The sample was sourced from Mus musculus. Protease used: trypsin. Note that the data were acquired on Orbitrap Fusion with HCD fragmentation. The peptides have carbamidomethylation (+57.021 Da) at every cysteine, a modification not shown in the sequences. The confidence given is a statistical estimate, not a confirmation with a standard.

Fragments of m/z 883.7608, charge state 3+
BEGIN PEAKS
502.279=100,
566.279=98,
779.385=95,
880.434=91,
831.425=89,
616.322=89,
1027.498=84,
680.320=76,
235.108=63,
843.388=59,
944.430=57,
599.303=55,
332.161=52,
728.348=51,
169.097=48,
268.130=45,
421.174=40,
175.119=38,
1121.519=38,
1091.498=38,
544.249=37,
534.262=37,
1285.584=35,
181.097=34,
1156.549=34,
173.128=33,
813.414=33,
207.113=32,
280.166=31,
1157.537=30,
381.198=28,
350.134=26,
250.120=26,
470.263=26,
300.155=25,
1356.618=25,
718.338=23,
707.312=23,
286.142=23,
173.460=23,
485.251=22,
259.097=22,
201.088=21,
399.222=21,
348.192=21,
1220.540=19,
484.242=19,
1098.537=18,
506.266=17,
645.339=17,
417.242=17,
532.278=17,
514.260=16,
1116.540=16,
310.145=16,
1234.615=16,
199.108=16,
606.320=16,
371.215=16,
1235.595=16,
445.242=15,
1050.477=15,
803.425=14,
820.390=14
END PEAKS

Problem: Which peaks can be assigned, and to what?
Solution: 175.119 [y1], 566.279 [y4], 680.320 [y5], 843.388 [y6], 944.430 [y7], 1091.498 [y8], 1220.540 [y9], 235.108 [b2], 348.192 [b3], 831.425 [b8], 502.279 [y4-CH4SO], 616.322 [y5-CH4SO], 779.385 [y6-CH4SO], 880.434 [y7-CH4SO], 1027.498 [y8-CH4SO], 1156.549 [y9-CH4SO], 1285.584 [y10-CH4SO], 1356.618 [y11-CH4SO], 813.414 [b8-H2O], 1098.537 [b11-H2O], 207.113 [a2], 803.425 [a8], 268.130 [int(PST-H2O)], 286.142 [int(PST)], 300.155 [int(IGE)], 399.222 [int(PSTL)], 470.263 [int(PSTLA)], 599.303 [int(PSTLAE)]

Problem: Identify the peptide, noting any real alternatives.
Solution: YAIGEPTVPSTLAEEFTYNPFM(ox)R
Estimated probability: 99%

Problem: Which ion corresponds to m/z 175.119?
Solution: Identity of m/z 175.119: y1 - the last residue (R), charge 1+.

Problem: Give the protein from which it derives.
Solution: Hydroxyacylglutathione hydrolase, mitochondrial (Hagh, Q99KB8), residues 253 to 275.

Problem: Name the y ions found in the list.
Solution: y1, y4, y5, y6, y7, y8 and y9.

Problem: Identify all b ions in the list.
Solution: b2, b3 and b8.